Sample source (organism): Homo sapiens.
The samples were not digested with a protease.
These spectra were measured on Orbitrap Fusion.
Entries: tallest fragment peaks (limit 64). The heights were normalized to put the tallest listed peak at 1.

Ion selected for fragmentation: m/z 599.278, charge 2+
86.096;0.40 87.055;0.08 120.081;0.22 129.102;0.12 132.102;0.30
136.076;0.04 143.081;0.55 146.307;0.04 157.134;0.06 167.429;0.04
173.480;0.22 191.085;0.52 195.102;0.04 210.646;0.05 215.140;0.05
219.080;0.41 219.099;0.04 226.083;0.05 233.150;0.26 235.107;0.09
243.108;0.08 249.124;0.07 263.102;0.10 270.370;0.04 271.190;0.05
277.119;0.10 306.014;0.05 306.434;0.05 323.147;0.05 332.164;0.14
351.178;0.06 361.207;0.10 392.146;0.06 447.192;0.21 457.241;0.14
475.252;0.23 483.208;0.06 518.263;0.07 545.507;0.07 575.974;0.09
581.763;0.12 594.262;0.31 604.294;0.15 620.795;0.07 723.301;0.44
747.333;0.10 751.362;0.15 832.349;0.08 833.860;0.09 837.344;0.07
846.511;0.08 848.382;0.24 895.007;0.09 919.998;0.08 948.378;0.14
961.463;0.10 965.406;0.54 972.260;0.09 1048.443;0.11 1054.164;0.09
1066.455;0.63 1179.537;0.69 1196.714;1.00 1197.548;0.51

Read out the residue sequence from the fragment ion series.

Neutral precursor mass: 1196.541 Da, from m/z 599.278 at charge 2+.

y ladder (C-terminus first), start = water + proton (19.018):
y1 132.102: +113.084 = L/I
y2 233.150: +101.048 = T
y3 361.207: +128.057 = Q
y4 475.252: +114.045 = N
y5 604.294: +129.042 = E
y6 751.362: +147.068 = F
Remainder from the last y ion to MH+: 446.19 = a stretch that the mass alone does not identify

The b ions, taken from the N-terminus, build up from a proton (1.007):
b2 219.080: +218.073 = a gap that may be A + M(+15.99), or M + S (this step gives no order)
b3 332.164: +113.084 = L/I
b4 447.192: +115.028 = D
b5 594.262: +147.070 = F
b6 723.301: +129.039 = E
b7 837.344: +114.043 = N
b8 965.406: +128.062 = Q
b9 1066.455: +101.049 = T
MH+ - H2O - last b ion: 113.08 = L/I

What the steps support is {218.073}LDFENQTL; they leave the rest open. Mass does not tell L from I, so L stands for either.

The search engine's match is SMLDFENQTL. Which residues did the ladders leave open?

218.073: SM, 218.073 by calculation
Its calculated mass is 1196.538 Da, and the precursor gives 1196.541.

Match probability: 0.99
Fragment ions:
imm L/I: 86.096
imm N: 87.055
imm F: 120.081
y1: 132.102
a2: 191.085
y2-18: 215.140
b2: 219.080
y2: 233.150
internal DF-28: 235.107
internal NQ: 243.108
internal FE-28: 249.124
internal DF: 263.102
internal FE: 277.119
b3: 332.164
y3: 361.207
internal DFE: 392.146
b4: 447.192
y4-18: 457.241
y4: 475.252
b5: 594.262
y5: 604.294
b6: 723.301
y6: 751.362
b7: 837.344
y7-18: 848.382
b8-17: 948.378
y8-18: 961.463
b8: 965.406
b9-18: 1048.443
b9: 1066.455
precursor: 1197.548